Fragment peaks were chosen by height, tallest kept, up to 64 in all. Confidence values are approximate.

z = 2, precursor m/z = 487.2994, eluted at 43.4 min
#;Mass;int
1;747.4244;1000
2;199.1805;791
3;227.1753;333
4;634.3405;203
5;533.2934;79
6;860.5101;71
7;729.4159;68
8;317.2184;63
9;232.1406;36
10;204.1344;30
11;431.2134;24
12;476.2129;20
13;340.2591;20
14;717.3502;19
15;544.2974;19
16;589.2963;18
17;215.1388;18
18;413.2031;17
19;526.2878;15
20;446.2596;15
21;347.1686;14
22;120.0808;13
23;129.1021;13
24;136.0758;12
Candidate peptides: {"IILTSELGK": 0.99}
Modified residues: none | Elemental formula: C44H80N10O14 | Calculated monoisotopic mass: 972.5855 Da | Explained intensity: 94% | Backbone bonds with an ion: 7 of 8 | Protein: Interleukin-36 gamma (IL36G, Q9NZH8) | Location: 149-157 | Residues the ladder does not order: G8-K9
Peak annotations:
ion	m/z
y_1-H2O	129.1021
a_2	199.1805
y_2	204.1344
internal-LT	215.1388
b_2	227.1753
y_3	317.2184
b_3	340.2591
internal-LTSE	431.2134
y_4	446.2596
y_5	533.2934
y_6	634.3405
y_7-H2O	729.4159
y_7	747.4244
y_8	860.5101

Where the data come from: The sample under study is from Homo sapiens. Peptide fragmentation: HCD.